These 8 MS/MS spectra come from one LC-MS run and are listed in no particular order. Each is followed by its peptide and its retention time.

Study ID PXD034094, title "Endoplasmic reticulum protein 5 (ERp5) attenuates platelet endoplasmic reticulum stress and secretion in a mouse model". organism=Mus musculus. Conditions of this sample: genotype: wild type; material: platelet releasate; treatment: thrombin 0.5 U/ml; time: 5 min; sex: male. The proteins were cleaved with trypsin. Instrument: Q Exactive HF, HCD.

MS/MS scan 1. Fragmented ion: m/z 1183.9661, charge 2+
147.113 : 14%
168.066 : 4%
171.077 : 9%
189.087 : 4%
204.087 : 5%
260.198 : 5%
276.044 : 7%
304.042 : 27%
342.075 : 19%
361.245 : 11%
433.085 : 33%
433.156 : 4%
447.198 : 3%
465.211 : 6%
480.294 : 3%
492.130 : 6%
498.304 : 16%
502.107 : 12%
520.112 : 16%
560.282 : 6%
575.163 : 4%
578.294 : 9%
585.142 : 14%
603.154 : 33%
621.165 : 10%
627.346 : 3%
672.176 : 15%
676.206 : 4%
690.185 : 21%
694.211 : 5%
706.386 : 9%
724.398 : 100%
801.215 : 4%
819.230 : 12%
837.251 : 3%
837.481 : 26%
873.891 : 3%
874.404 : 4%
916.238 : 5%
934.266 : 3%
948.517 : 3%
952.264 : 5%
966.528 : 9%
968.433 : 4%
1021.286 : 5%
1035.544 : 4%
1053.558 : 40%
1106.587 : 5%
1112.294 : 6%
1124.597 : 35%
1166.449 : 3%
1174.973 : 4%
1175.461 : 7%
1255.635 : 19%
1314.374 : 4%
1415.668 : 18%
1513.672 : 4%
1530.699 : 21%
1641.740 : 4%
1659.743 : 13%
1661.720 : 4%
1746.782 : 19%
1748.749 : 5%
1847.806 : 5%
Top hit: C[Pyro-carbamidomethyl]C[Carbamidomethyl]ESTSEDC[Carbamidomethyl]MASELPEHTIK (confidence 0.90)
Ions assigned: y1+ 147.113, int(ST-H2O) 171.077, int(ST) 189.087, y2+ 260.198, a2+ 276.044, b2+ 304.042, y3+ 361.245, b3+ 433.085, int(TSED) 433.156, int(PEHT) 465.211, y4-H2O+ 480.294, y4+ 498.304, b4-H2O+ 502.107, b4+ 520.112, int(PEHTI) 578.294, b5-H2O+ 603.154, b5+ 621.165, y5+ 627.346, b6-H2O+ 690.185, y6-H2O+ 706.386, y6+ 724.398, b7-H2O+ 819.230, y7+ 837.481, y15++ 873.891, b8-H2O+ 934.266, y8-H2O+ 948.517, b8+ 952.264, y8+ 966.528, y9-H2O+ 1035.544, y9+ 1053.558, y10-H2O+ 1106.587, b9+ 1112.294, y10+ 1124.597, prec-H2O++ 1174.973, prec-NH3++ 1175.461, y11+ 1255.635, b11+ 1314.374, y12+ 1415.668, y13-NH3+ 1513.672, y13+ 1530.699, y14-H2O+ 1641.740, y14+ 1659.743, y15+ 1746.782, y16+ 1847.806
Retention time: 50.5 min

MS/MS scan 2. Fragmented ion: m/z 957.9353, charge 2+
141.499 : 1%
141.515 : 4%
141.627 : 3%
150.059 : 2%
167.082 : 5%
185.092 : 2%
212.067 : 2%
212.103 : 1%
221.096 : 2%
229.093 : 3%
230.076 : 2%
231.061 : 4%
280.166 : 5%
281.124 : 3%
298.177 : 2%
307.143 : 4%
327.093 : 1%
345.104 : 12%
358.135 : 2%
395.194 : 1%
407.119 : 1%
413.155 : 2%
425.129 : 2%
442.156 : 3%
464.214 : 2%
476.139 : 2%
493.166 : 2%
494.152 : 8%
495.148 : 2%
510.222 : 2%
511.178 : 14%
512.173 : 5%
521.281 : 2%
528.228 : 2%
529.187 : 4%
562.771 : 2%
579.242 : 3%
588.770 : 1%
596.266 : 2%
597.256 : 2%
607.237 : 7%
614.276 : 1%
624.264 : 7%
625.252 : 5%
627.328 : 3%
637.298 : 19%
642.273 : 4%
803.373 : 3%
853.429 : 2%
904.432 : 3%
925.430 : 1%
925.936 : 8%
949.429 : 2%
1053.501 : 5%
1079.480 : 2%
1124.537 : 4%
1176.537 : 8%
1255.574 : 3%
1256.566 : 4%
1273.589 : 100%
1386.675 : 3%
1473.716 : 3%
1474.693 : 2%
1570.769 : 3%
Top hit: DDNPSLPPFERPEAEAM (confidence 0.90)
Ions assigned: y1+ 150.059, int(PS-H2O) 167.082, int(PS) 185.092, int(NP) 212.103, y2+ 221.096, int(DN) 230.076, b2+ 231.061, int(PSL-H2O) 280.166, int(PSL) 298.177, b3-H2O+ 327.093, b3+ 345.104, b4-NH3+ 425.129, b4+ 442.156, b5-H2O+ 511.178, b5+ 529.187, y10++ 588.770, a6+ 614.276, b6-H2O+ 624.264, b6-NH3+ 625.252, int(PPFER) 627.328, y11++ 637.298, b6+ 642.273, y7+ 803.373, y9+ 1079.480, y10+ 1176.537, y11-H2O+ 1255.574, y11-NH3+ 1256.566, y11+ 1273.589, y12+ 1386.675, y13+ 1473.716, y14+ 1570.769
Retention time: 58.2 min

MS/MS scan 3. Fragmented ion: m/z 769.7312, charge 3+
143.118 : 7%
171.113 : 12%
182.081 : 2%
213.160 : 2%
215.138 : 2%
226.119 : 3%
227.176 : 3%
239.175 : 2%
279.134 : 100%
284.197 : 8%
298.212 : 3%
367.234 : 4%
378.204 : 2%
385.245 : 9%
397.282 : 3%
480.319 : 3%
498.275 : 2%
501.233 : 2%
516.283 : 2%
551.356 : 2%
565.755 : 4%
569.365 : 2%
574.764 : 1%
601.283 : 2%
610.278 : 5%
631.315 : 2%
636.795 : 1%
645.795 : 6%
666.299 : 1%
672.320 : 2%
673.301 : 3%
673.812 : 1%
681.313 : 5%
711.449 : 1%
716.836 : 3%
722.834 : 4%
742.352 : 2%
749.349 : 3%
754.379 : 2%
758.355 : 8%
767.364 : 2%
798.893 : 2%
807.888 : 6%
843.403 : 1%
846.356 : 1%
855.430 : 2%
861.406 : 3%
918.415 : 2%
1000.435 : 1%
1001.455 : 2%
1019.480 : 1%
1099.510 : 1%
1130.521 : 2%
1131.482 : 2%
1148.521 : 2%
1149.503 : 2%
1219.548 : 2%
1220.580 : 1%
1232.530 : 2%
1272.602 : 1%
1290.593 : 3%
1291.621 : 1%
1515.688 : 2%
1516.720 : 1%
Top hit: AVLTMDETGTEAAAATVLLAVPY (confidence 0.99)
Ions assigned: a2+ 143.118, b2+ 171.113, y1+ 182.081, int(VL) 213.160, int(LT) 215.138, int(LL) 227.176, y2+ 279.134, b3+ 284.197, int(LLA) 298.212, b4-H2O+ 367.234, y3+ 378.204, b4+ 385.245, int(VLLA) 397.282, b5-H2O+ 498.275, b5+ 516.283, b6+ 631.315, b7-H2O+ 742.352, b8-H2O+ 843.403, b8+ 861.406, b9+ 918.415, b10-H2O+ 1001.455, b10+ 1019.480, b11-H2O+ 1130.521, b11+ 1148.521, b12+ 1219.548, b13-H2O+ 1272.602, b13+ 1290.593, b16-H2O+ 1515.688
Retention time: 64.8 min

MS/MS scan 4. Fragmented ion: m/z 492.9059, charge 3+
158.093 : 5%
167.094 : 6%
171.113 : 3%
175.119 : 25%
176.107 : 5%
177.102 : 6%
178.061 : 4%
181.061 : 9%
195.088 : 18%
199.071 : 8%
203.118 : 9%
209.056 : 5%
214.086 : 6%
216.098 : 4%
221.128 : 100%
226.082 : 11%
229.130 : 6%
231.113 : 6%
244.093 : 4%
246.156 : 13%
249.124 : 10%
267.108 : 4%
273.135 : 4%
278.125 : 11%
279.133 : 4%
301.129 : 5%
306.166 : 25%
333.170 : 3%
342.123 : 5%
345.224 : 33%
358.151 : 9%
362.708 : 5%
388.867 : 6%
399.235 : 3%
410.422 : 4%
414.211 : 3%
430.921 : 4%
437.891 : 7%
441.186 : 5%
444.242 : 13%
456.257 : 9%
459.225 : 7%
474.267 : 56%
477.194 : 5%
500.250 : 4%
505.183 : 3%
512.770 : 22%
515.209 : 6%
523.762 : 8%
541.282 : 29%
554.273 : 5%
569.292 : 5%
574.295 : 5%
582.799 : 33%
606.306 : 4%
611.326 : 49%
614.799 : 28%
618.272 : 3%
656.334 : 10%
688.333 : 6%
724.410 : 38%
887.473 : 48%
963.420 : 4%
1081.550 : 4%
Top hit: TFM[Oxidation]GHYLHEVAR (confidence 0.99)
Ions assigned: y1-NH3+ 158.093, int(GH-CO) 167.094, int(VA) 171.113, y1+ 175.119, int(GH) 195.088, a2+ 221.128, y2-NH3+ 229.130, b2-H2O+ 231.113, y2+ 246.156, b2+ 249.124, int(HE) 267.108, int(HY-CO) 273.135, int(HY) 301.129, y5++ 306.166, int(M[Oxidation]GH) 342.123, y3+ 345.224, int(GHY) 358.151, y6++ 362.708, int(HYL) 414.211, y7++ 444.242, y4-H2O+ 456.257, y11+++ 459.225, y4+ 474.267, int(M[Oxidation]GHY) 505.183, y8++ 512.770, y9++ 541.282, y10-CH4SO++ 582.799, y5+ 611.326, y10++ 614.799, y11-CH4SO++ 656.334, y11++ 688.333, y6+ 724.410, y7+ 887.473, y9+ 1081.550
Retention time: 41.5 min

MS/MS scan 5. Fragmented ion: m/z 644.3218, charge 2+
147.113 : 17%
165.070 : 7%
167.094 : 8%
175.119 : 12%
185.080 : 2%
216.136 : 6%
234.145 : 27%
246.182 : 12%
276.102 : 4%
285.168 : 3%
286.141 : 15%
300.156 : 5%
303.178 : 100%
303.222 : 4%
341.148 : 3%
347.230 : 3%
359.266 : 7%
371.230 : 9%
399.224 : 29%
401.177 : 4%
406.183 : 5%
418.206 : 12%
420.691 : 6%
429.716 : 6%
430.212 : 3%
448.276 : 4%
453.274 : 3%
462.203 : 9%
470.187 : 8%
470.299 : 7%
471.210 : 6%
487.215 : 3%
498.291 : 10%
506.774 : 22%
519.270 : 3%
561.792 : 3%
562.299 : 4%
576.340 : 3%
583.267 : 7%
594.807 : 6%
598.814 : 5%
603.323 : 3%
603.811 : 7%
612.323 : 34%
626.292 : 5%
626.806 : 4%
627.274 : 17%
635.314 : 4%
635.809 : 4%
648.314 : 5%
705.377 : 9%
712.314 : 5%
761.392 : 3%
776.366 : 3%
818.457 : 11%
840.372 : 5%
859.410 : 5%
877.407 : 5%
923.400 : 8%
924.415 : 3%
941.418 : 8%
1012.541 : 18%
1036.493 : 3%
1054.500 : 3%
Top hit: M[Oxidation]QH[Carbamidomethyl]LEQTLSK (confidence 0.90)
Ions assigned: y1+ 147.113, y2-H2O+ 216.136, y2+ 234.145, b2+ 276.102, y3+ 347.230, b3-CH4SO+ 406.183, b6++ 420.691, y4+ 448.276, b7-H2O++ 462.203, b3+ 470.187, b7++ 471.210, y8++ 506.774, b4-CH4SO+ 519.270, y9-H2O++ 561.792, y9-NH3++ 562.299, y5+ 576.340, b4+ 583.267, prec-CH4SO++ 612.323, prec-H2O++ 635.314, prec-NH3++ 635.809, b5-CH4SO+ 648.314, y6+ 705.377, b5+ 712.314, b6-CH4SO+ 776.366, y7+ 818.457, b6+ 840.372, b7-H2O+ 923.400, b7+ 941.418, y8+ 1012.541, b8-H2O+ 1036.493, b8+ 1054.500
Retention time: 27.5 min

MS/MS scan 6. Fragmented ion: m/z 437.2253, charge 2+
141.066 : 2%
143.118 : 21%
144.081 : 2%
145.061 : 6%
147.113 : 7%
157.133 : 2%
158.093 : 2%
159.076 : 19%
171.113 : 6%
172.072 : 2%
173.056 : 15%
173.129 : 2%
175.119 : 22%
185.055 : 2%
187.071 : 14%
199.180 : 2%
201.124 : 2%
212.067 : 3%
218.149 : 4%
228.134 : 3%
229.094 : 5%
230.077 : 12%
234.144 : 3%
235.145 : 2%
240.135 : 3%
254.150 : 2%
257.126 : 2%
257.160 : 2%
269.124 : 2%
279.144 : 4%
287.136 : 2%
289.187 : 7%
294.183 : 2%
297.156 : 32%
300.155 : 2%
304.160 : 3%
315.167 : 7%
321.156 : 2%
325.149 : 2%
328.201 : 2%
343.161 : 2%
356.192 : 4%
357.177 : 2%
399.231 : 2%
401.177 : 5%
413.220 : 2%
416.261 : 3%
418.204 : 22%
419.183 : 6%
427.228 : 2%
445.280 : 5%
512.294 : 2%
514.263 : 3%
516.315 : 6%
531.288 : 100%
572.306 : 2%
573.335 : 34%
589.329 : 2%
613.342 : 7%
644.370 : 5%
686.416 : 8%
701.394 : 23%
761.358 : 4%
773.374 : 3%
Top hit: GDGILNER (confidence 0.99)
Ions assigned: int(GI-CO) 143.118, a2+ 145.061, y1-NH3+ 158.093, int(GI) 171.113, b2+ 173.056, y1+ 175.119, b3-H2O+ 212.067, int(LN) 228.134, b3+ 230.077, y2-NH3+ 287.136, y2+ 304.160, a4+ 315.167, b4-H2O+ 325.149, b4+ 343.161, int(LNE) 357.177, y3-NH3+ 401.177, y3+ 418.204, y4-NH3+ 514.263, y4+ 531.288, y5+ 644.370, y6+ 701.394
Retention time: 33.1 min

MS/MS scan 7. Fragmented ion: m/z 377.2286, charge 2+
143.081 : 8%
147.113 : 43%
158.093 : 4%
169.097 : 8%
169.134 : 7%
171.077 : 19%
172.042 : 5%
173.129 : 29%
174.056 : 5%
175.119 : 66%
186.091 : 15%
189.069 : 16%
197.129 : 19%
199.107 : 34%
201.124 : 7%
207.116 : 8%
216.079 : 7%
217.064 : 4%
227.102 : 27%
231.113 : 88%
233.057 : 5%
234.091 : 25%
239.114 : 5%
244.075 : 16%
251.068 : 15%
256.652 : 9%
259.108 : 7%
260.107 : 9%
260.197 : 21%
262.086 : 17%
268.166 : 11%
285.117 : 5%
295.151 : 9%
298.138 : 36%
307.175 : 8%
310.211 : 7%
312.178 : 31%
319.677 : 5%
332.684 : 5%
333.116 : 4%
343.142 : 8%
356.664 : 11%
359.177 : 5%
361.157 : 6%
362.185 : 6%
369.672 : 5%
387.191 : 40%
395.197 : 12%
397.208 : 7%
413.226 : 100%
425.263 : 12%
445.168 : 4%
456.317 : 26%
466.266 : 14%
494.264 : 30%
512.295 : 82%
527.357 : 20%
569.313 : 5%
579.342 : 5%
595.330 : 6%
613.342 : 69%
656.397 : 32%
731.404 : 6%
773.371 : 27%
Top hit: PEAPVIK (confidence 0.98)
Ions assigned: y1+ 147.113, a2+ 199.107, b2+ 227.102, y2+ 260.197, int(APV) 268.166, b3+ 298.138, int(PVI) 310.211, b4+ 395.197, int(EAPV) 397.208, y4+ 456.317, a5+ 466.266, b5+ 494.264, y5+ 527.357, y6+ 656.397
Retention time: 32.9 min

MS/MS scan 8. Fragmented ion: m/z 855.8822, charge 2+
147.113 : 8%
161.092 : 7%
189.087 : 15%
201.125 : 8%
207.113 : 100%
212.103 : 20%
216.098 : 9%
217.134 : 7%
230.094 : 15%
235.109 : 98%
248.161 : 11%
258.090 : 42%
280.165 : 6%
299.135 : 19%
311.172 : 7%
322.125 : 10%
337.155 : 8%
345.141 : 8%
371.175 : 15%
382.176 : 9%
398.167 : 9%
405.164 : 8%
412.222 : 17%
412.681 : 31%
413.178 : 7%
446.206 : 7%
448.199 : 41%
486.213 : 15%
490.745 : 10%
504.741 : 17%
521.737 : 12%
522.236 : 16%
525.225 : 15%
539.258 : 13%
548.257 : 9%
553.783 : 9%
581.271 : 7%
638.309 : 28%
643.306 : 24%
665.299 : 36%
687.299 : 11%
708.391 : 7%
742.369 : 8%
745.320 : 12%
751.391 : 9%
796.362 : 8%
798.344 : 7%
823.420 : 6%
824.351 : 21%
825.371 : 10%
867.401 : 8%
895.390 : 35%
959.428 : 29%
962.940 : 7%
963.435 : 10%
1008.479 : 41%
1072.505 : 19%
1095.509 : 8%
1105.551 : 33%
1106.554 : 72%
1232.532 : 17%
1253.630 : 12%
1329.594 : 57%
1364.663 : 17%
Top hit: AYFPC[Carbamidomethyl]IGC[Carbamidomethyl]VHAISTD (confidence 0.99)
Ions assigned: a2+ 207.113, b2+ 235.109, y3+ 322.125, int(PC[Carbamidomethyl]I) 371.175, b3+ 382.176, y6+ 643.306, y12++ 665.299, int(PC[Carbamidomethyl]IGC[Carbamidomethyl]V) 687.299, y7+ 742.369, y9+ 959.428, y10+ 1072.505, y11+ 1232.532, y12+ 1329.594
Retention time: 60.7 min